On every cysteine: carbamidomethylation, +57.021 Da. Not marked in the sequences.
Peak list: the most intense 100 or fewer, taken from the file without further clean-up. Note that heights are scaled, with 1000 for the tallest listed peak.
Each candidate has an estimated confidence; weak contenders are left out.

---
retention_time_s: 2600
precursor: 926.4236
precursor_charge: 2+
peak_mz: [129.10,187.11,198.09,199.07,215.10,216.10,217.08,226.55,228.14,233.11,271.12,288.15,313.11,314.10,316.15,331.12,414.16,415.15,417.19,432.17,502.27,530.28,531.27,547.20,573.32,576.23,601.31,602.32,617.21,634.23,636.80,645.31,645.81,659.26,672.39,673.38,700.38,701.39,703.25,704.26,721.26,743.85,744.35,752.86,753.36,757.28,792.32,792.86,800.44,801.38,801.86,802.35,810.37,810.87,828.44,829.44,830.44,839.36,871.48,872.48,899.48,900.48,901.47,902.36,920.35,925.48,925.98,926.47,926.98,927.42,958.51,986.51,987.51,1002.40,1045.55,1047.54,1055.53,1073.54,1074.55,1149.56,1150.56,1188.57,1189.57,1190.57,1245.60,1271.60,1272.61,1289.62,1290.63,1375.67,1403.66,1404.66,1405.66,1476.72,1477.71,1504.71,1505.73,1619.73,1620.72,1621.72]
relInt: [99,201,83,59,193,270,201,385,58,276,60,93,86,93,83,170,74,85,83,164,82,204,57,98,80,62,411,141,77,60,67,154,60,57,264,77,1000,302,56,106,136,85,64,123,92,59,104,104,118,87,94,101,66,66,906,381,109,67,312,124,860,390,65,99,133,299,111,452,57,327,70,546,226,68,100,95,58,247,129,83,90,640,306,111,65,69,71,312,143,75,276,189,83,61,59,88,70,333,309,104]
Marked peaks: y2 +VD 233.11; b2 +MR 288.15; b3 +E 417.19; b4 +L 530.28; b5 +A 601.31; b6 +V 700.38; b7 +Q 828.44; b8 +A 899.48; b9 +S 986.51; b10 +S 1073.54; b11 +D 1188.57; b12 +T 1289.62; b12(2+) 645.31; b13 +N 1403.66; b14 +T 1504.71; b14(2+) 752.86; b15 +D 1619.73; b15(2+) 810.37; y2-H2O 215.10; b2-NH3 271.12; b10-H2O 1055.53; b12-H2O 1271.60; b12-NH3(2+) 636.80; b14-H2O(2+) 743.85; b15-NH3(2+) 801.86; a5 573.32; a6 672.39; a7 800.44; a8 871.48; a9 958.51; a10 1045.55; a13 1375.67; int. TN-H2O 198.09; int. DT-H2O 199.07; int. TN 216.10; int. DT 217.08; int. VQ 228.14; int. DTN-H2O 313.11; int. TDV 316.15; int. DTN 331.12; int. DTNT 432.17; b4+i 531.27; b5+i 602.32; b12(2+)+i 645.81; b6+i 701.39; b14-H2O(2+)+i 744.35; b14(2+)+i 753.36; b15(2+)+i 810.87; b7+i 829.44; a8+i 872.48; b8+i 900.48; b9+i 987.51; b11+i 1189.57; b11+2i 1190.57; b12+i 1290.63; b13+i 1404.66; b13+2i 1405.66; b14+i 1505.73; b15+i 1620.72; b15+2i 1621.72
Top candidate: MRELAVQASSDTNTDVD (prob. 99%)
Modifications: none | Monoisotopic mass: 1850.8316 Da | Cleavages seen: 14 of 16 | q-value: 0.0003 | Protein: Flagellin (Ferpe_1849, H9UEF6) | Location: 90-106 | Protein's organism: Fervidobacterium pennivorans | Residues whose order the peaks leave open: M1-R2, V16-D17

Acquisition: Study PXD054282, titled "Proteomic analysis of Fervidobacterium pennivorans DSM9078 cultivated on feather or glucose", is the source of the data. Species sampled: Fervidobacterium pennivorans DSM 9078. Sample conditions: strain: DSM 9078; genome: CP003260. Proteolysis was carried out with trypsin. The measurements were made on Orbitrap Exploris 480.